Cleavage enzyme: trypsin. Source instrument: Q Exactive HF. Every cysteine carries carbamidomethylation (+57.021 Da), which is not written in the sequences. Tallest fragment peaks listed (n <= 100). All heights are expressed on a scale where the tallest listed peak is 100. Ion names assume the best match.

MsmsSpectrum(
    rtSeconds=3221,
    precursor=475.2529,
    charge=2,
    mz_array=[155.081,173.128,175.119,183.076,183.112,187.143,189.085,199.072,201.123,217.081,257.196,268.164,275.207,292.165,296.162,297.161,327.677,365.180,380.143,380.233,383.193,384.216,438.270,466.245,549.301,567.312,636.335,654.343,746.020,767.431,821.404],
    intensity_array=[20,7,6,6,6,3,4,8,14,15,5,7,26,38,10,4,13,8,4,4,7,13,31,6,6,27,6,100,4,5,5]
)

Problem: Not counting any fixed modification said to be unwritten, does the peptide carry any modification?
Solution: Yes, cyclisation to pyroglutamate on the N-terminus.

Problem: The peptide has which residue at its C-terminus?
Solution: Lysine [K].

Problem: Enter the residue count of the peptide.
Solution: Length: 8 residues.

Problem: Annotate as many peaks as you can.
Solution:
* 275.21 = y2 +KK
* 438.27 = y3 +Y
* 567.31 = y4 +E
* 654.34 = y5 +S
* 327.68 = y5 2+
* 767.43 = y6 +L
* 384.22 = y6 2+
* 183.08 = b2 +(pyro)-QA
* 296.16 = b3 +L
* 383.19 = b4 +S
* 257.20 = y2-H2O
* 549.30 = y4-H2O
* 636.34 = y5-H2O
* 365.18 = b4-H2O
* 155.08 = a2
* 268.16 = a3
* 466.25 = parent-H2O 2+
* 173.13 = int LS-CO
* 183.11 = int LS-H2O
* 189.09 = int SE-CO
* 199.07 = int SE-H2O
* 201.12 = int LS
* 217.08 = int SE
* 292.17 = int YK
* 380.14 = int SEY

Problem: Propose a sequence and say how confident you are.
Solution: (pyro)-QALSEYKK [0.99]